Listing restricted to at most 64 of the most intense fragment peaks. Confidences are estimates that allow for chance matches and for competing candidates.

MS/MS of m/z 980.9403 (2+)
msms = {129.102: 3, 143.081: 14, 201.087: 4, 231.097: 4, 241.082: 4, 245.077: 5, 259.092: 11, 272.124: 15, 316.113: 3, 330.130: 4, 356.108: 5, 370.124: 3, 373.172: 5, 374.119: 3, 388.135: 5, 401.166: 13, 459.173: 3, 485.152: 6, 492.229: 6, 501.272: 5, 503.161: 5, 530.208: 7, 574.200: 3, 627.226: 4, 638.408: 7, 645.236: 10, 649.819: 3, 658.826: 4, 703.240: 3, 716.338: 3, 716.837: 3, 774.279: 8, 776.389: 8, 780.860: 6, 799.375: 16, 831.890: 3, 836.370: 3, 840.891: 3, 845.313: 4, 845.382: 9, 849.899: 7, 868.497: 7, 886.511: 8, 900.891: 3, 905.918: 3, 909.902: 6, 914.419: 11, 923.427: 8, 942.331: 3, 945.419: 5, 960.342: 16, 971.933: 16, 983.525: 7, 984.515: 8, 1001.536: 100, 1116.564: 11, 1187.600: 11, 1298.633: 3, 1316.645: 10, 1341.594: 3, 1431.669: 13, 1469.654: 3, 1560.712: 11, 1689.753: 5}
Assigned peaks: {"492.229": "y4", "776.389": "y6 +RQ", "1001.536": "y8 +PK", "501.272": "y8²⁺", "1116.564": "y9 +D", "1187.600": "y10 +A", "1316.645": "y11 +E", "658.826": "y11²⁺", "1431.669": "y12 +D", "716.338": "y12²⁺", "1560.712": "y13 +E", "780.860": "y13²⁺", "1689.753": "y14 +E", "845.382": "y14²⁺", "909.902": "y15²⁺ +E", "945.419": "y16²⁺ +A", "143.081": "b2 +AA", "272.124": "b3 +E", "401.166": "b4 +E", "530.208": "b5 +E", "645.236": "b6 +D", "774.279": "b7 +E", "845.313": "b8 +A", "960.342": "b9 +D", "1341.594": "b12 +PKR", "1469.654": "b13 +Q", "799.375": "b14²⁺ +K", "849.899": "b15²⁺ +T", "914.419": "b16²⁺ +E", "245.077": "y2-H2O", "983.525": "y8-H2O", "984.515": "y8-NH3", "1298.633": "y11-H2O", "649.819": "y11-H2O²⁺", "836.370": "y14-H2O²⁺", "900.891": "y15-H2O²⁺", "627.226": "b6-H2O", "942.331": "b9-H2O", "840.891": "b15-H2O²⁺", "373.172": "a4", "971.933": "precursor-H2O²⁺", "201.087": "int(AE)", "231.097": "int(TE)", "241.082": "int(EE-H2O)", "259.092": "int(EE)", "316.113": "int(DEA)", "330.130": "int(AEE)", "356.108": "int(EED-H2O)", "370.124": "int(EEE-H2O)", "374.119": "int(EED)", "388.135": "int(EEE)", "459.173": "int(AEEE)", "503.161": "int(EEED)", "638.408": "int(PKRQK)", "716.837": "y12²⁺ isotope"}
Candidate: AAEEEDEADPKRQKTEN[Deamidated]
Match confidence: confident
Elemental formula: C78H125N23O36
Precursor mass error: +0.1 ppm
Intensity explained: 92%
Bond coverage: 15 of 16
Measured neutral mass: 1959.866 Da
Stretches of unproven order: P10-K11

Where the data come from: Origin (species): Homo sapiens. Sample details: clinical group: histologically normal; time: fetal; material: gut; extract: basic reversed-phase peptide fractionation; method: basic reversed-phase fractionation, LTQ Orbitrap Elite; fraction: 13. Method used for fragmentation: HCD.